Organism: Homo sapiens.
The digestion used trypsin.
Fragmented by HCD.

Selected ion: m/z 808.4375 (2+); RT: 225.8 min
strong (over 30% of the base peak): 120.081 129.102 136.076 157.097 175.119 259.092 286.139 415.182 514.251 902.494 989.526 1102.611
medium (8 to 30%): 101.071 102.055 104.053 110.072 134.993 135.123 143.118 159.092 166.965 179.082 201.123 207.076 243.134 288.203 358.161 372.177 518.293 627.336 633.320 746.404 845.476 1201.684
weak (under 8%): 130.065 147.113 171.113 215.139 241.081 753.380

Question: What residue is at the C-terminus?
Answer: Arginine (R)

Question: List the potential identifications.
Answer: [Carbamyl]-IEEVLSGVLDTELR (90%)

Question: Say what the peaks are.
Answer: y1 = 175.119 | y2 = 288.203 | y4 = 518.293 | y5 = 633.320 | y6 = 746.404 | y7 = 845.476 | y8 = 902.494 | y9 = 989.526 | y10 = 1102.611 | y11 = 1201.684 | b1 = 157.097 | b2 = 286.139 | b3 = 415.182 | b4 = 514.251 | b5 = 627.336 | b7-H2O = 753.380 | a1 = 129.102 | int. LS = 201.123 | int. EL-CO = 215.139 | int. EE-H2O = 241.081 | int. EL = 243.134 | int. EE = 259.092 | int. EEV = 358.161 | imm(E) = 102.055

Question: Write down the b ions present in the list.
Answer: b1, b2, b3, b4 and b5.